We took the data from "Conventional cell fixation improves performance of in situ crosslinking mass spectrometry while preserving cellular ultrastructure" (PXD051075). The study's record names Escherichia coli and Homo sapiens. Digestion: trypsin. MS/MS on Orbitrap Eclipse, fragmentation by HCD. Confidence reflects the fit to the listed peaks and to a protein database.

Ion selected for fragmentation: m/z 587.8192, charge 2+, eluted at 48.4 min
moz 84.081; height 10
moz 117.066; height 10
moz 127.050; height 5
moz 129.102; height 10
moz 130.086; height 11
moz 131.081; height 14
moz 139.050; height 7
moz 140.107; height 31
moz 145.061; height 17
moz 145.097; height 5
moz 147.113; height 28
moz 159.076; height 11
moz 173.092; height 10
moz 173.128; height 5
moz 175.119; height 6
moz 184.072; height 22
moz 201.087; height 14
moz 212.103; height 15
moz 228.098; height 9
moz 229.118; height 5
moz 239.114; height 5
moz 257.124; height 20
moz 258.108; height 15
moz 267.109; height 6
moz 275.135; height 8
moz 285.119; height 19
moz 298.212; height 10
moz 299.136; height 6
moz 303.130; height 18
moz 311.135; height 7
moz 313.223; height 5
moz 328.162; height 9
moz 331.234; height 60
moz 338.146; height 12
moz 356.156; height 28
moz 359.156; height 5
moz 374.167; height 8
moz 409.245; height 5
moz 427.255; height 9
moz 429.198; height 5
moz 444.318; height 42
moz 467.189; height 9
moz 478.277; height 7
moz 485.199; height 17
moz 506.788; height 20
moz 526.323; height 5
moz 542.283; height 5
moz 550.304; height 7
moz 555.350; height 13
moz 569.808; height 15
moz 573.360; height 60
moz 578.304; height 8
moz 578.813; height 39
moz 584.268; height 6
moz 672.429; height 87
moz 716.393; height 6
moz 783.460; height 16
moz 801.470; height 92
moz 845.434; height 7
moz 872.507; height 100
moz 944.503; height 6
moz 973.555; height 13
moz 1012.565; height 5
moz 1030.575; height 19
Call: GSGTAEVELK[+56.0262]K 90%
Precursor mass error: -0.2 ppm
Intensity explained: 81%
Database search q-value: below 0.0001
Observed mass: 1173.624 Da
Order not fixed by the main ion series: G1-S2
Interpreted peaks: 872.507 -> y7, 801.470 -> y6, 672.429 -> y5, 573.360 -> y4, 331.234 -> y2, 444.318 -> y3, 578.813 -> p-H2O²⁺, 356.156 -> b5-H2O, 147.113 -> y1, 184.072 -> b3-H2O, 506.788 -> y9-H2O²⁺, 1030.575 -> y9, 285.119 -> b4-H2O, 303.130 -> b4, 145.061 -> b2, 485.199 -> b6-H2O, 783.460 -> y6-H2O, 201.087 -> int(AE), 131.081 -> int(GT-CO), 973.555 -> y8, 555.350 -> y4-H2O, 130.086 -> y1-NH3, 159.076 -> int(GT), 173.092 -> int(TA), 117.066 -> a2, 129.102 -> y1-H2O, 298.212 -> int(LK[+56.0262]), 84.081 -> K-NH3 immonium, 427.255 -> int(ELK[+56.0262]), 374.167 -> b5, 275.135 -> a4, 478.277 -> y8-H2O²⁺, 550.304 -> y10-H2O²⁺, 584.268 -> b7-H2O, 145.097 -> int(TA-CO), 409.245 -> int(ELK[+56.0262]-H2O), 313.223 -> y2-H2O, 526.323 -> int(VELK[+56.0262]), 127.050 -> b2-H2O, 229.118 -> int(EV), 429.198 -> int(AEVE), 359.156 -> int(GTAE), 1012.565 -> y9-H2O